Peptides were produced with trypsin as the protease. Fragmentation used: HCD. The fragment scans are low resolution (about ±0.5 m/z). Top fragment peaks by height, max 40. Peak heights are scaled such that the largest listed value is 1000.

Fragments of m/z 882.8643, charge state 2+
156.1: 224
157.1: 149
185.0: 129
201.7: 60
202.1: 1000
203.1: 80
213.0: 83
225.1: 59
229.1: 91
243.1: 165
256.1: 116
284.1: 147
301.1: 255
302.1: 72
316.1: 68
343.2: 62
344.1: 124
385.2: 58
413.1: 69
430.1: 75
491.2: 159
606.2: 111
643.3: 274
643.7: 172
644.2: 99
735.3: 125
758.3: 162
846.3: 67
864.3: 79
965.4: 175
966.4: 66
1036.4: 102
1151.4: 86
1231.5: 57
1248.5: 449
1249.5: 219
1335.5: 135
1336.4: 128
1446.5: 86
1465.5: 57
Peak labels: 156.1 y1, 243.1 y2, 344.1 y3, 491.2 y4, 606.2 y5, 735.3 y6, 864.3 y7, 965.4 y8, 1036.4 y9, 1151.4 y10, 1248.5 y11, 1335.5 y12, 202.1 b2, 301.1 b3, 430.1 b4, 225.1 y2-H2O, 846.3 y7-H2O, 1231.5 y11-NH3, 1446.5 y13-H2O, 185.0 b2-NH3, 284.1 b3-NH3, 413.1 b4-NH3, 966.4 y8 isotope, 1249.5 y11 isotope, 1336.4 y12 isotope
Peptide: SNVESPDATEEDFTSH
Conf.: 0.99
Error: +1.0 ppm; Share of listed intensity explained: 73%; Cleavages seen: 14 of 15; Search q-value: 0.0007; Precursor neutral mass: 1763.714 Da; Termini: one end was not made by the enzyme; Order taken from the database: S1-N2